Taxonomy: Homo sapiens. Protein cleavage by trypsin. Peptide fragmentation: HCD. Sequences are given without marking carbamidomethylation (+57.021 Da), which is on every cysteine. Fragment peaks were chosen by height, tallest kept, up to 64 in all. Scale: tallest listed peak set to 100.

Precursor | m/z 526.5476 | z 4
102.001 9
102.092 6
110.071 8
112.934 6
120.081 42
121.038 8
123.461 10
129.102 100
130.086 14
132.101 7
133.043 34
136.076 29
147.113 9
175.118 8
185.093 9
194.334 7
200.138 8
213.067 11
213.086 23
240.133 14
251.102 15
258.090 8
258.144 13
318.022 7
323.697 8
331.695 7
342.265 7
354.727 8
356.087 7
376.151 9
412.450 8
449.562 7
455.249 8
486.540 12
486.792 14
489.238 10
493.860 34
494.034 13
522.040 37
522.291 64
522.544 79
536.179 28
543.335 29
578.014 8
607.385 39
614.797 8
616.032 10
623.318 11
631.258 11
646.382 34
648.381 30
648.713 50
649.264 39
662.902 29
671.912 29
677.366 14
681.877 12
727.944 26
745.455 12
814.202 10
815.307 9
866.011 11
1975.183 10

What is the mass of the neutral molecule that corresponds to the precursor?
The neutral mass is 2102.161 Da, from (m/z − 1.00728) × 4.

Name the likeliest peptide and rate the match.
CPDYIIQKLNIVNKKEK (prob. 99%)

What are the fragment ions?
y1-H2O	129.102
y1-NH3	130.086
a1	133.043
imm Y	136.076
y1	147.113
int(PD-CO)	185.093
int(PD)	213.086
b2	258.090
y2-H2O	258.144
y5^2	323.697
int(PDY)	376.151
y16^4	486.540
y8^2	486.792
parent-H2O^4	522.040
parent-NH3^4	522.291
parent-NH3^4 13C	522.544
b4	536.179
y9^2	543.335
y10^2	607.385
b10-NH3^2	614.797
y15^3	616.032
b10^2	623.318
b5-H2O	631.258
y5	646.382
y16^3	648.381
y16^3 13C	648.713
b5	649.264
y11-NH3^2	662.902
y6	745.455